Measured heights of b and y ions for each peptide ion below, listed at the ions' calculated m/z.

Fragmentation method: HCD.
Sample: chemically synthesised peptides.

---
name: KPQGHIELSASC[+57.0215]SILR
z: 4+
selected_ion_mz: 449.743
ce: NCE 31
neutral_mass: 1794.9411
mass: [175.119, 226.155, 274.651, 288.203, 324.679, 331.193, 383.540, 395.714, 401.287, 411.235, 452.256, 488.319, 495.772, 531.291, 548.294, 574.807, 648.350, 661.378, 735.382, 790.421, 903.505, 990.537, 1061.574]
relInt: [38, 4, 3, 83, 3, 15, 3, 50, 41, 4, 45, 100, 48, 27, 25, 13, 24, 10, 3, 14, 7, 2, 2]
ann: ["y1", "b2", "b5++", "y2", "y5++", "b6++", "b11+++", "b7++", "y3", "b4", "b8++", "y4", "b9++", "b10++", "b5", "b11++", "y5", "b6", "y6", "b7", "b8", "b9", "b10"]

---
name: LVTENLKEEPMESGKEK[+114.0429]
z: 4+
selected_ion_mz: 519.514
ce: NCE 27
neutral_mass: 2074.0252
mass: [213.160, 259.650, 261.156, 288.161, 314.207, 331.677, 396.198, 443.250, 510.245, 518.293, 528.782, 557.293, 575.315, 577.309, 605.633, 621.632, 642.829, 654.654, 662.347, 670.377, 703.335, 707.350, 750.866, 759.877, 791.389, 816.898, 843.424, 881.420, 922.430, 927.515, 931.944, 1019.483, 1056.557, 1148.525]
relInt: [43, 1, 2, 2, 3, 18, 4, 1, 19, 12, 30, 5, 42, 35, 3, 15, 5, 5, 100, 4, 7, 2, 2, 4, 61, 28, 2, 8, 7, 3, 5, 6, 13, 2]
ann: ["b2", "y3++", "y1", "y4++", "b3", "y5++", "y6++", "b4", "y8++", "y3", "b9++", "b5", "y4", "b10++", "b16+++", "y15+++", "b11++", "y16+++", "y5", "b6", "y11++", "b12++", "b13++", "y12++", "y6", "y13++", "b15++", "y14++", "y7", "b8", "y15++", "y8", "b9", "y9"]

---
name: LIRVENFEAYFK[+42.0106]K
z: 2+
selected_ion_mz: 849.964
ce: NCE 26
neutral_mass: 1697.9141
mass: [147.113, 317.218, 383.277, 464.287, 501.274, 536.793, 611.388, 627.350, 698.387, 725.430, 736.880, 776.912, 827.430, 872.499, 974.498, 1001.541, 1072.579, 1088.541, 1217.584, 1235.642, 1316.652, 1382.710, 1552.816]
relInt: [45, 100, 5, 60, 4, 12, 17, 32, 29, 5, 11, 11, 9, 11, 3, 47, 69, 13, 6, 94, 11, 95, 50]
ann: ["y1", "y2", "b3", "y3", "b8++", "b9++", "b5", "y4", "y5", "b6", "y11++", "b12++", "y6", "b7", "y7", "b8", "b9", "y8", "y9", "b10", "y10", "b11", "b12"]

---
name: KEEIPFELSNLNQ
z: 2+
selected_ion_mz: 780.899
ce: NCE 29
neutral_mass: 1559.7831
mass: [147.076, 258.145, 261.119, 387.187, 437.221, 488.246, 493.763, 500.271, 537.279, 575.278, 594.301, 597.324, 650.843, 707.864, 744.393, 817.405, 873.435, 986.519, 1061.526, 1073.551, 1187.594, 1300.678, 1414.721]
relInt: [18, 17, 23, 10, 4, 3, 4, 100, 3, 5, 6, 4, 19, 4, 14, 2, 28, 22, 21, 10, 21, 14, 3]
ann: ["y1", "b2", "y2", "b3", "b7++", "y4", "b8++", "b4", "b9++", "y5", "b10++", "b5", "b11++", "b12++", "b6", "y7", "b7", "b8", "y9", "b9", "b10", "b11", "b12"]

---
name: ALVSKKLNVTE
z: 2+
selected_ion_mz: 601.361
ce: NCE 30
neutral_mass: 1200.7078
mass: [148.060, 185.128, 249.108, 284.197, 348.177, 371.229, 459.766, 462.219, 477.311, 509.301, 527.835, 565.843, 575.304, 627.419, 703.398, 740.503, 831.493, 854.546, 918.525, 953.614, 1017.594]
relInt: [24, 100, 58, 19, 4, 6, 12, 4, 7, 60, 17, 17, 2, 5, 17, 9, 11, 10, 55, 20, 31]
ann: ["y1", "b2", "y2", "b3", "y3", "b4", "y8++", "y4", "b9++", "y9++", "b10++", "y10++", "y5", "b6", "y6", "b7", "y7", "b8", "y8", "b9", "y9"]

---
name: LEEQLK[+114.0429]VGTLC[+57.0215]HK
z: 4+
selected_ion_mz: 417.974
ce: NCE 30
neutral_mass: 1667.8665
mass: [142.589, 147.113, 222.605, 243.134, 279.147, 284.172, 329.671, 358.181, 372.177, 390.553, 407.716, 444.202, 500.235, 528.785, 557.286, 585.327, 613.319, 658.334, 713.877, 715.356, 778.398, 814.424, 1056.562]
relInt: [1, 15, 2, 41, 8, 29, 14, 33, 12, 3, 31, 48, 12, 26, 34, 17, 9, 25, 2, 100, 2, 36, 2]
ann: ["y2++", "y1", "y3++", "b2", "y4++", "y2", "y5++", "y6++", "b3", "y9+++", "y7++", "y3", "b4", "y8++", "y4", "y9++", "b5", "y5", "y11++", "y6", "y12++", "y7", "y8"]

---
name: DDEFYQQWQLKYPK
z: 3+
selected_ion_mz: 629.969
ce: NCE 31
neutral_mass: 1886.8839
mass: [147.113, 231.061, 244.166, 360.104, 407.229, 481.777, 507.172, 535.324, 545.806, 609.835, 648.408, 691.367, 764.901, 776.466, 829.422, 962.546, 1090.604, 1218.663]
relInt: [19, 100, 83, 62, 49, 6, 4, 14, 11, 30, 20, 99, 81, 16, 39, 26, 24, 5]
ann: ["y1", "b2", "y2", "b3", "y3", "y7++", "b4", "y4", "y8++", "y9++", "y5", "y10++", "y11++", "y6", "y12++", "y7", "y8", "y9"]

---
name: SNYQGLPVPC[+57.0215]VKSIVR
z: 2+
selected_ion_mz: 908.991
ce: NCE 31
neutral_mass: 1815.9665
mass: [175.119, 202.082, 274.187, 365.146, 474.303, 479.779, 493.204, 550.226, 577.839, 602.398, 634.381, 662.892, 663.310, 701.467, 808.453, 861.497, 958.550, 1057.619, 1154.671, 1267.755, 1324.777, 1452.836]
relInt: [6, 15, 1, 8, 4, 11, 2, 9, 3, 3, 2, 1, 3, 2, 1, 1, 41, 3, 100, 4, 16, 3]
ann: ["y1", "b2", "y2", "b3", "y4", "y8++", "b4", "b5", "y10++", "y5", "y11++", "y12++", "b6", "y6", "y14++", "y7", "y8", "y9", "y10", "y11", "y12", "y13"]

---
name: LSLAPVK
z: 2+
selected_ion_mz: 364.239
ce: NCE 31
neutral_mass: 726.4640
mass: [147.113, 201.123, 246.181, 343.234, 414.271, 527.355, 614.387]
relInt: [19, 18, 6, 100, 32, 22, 57]
ann: ["y1", "b2", "y2", "y3", "y4", "y5", "y6"]

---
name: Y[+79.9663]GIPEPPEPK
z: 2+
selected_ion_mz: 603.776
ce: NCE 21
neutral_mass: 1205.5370
mass: [244.166, 301.058, 397.208, 414.142, 453.750, 511.195, 567.314, 640.238, 696.356, 793.409, 963.386]
relInt: [10, 6, 33, 29, 5, 1, 23, 10, 4, 100, 7]
ann: ["y2", "b2", "y7++", "b3", "y8++", "b4", "y5", "b5", "y6", "y7", "b8"]

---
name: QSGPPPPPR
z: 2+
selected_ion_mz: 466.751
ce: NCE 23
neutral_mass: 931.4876
mass: [216.098, 272.172, 273.119, 330.695, 359.206, 369.224, 370.172, 466.277, 563.330, 660.383, 717.404, 804.436]
relInt: [23, 7, 8, 63, 26, 30, 5, 100, 59, 22, 40, 8]
ann: ["b2", "y2", "b3", "y6++", "y7++", "y3", "b4", "y4", "y5", "y6", "y7", "y8"]

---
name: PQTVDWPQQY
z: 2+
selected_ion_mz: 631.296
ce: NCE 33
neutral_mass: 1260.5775
mass: [182.081, 226.119, 310.140, 327.166, 426.235, 535.251, 541.262, 727.341, 952.452]
relInt: [74, 100, 26, 28, 10, 27, 60, 58, 8]
ann: ["y1", "b2", "y2", "b3", "b4", "y4", "b5", "b6", "b8"]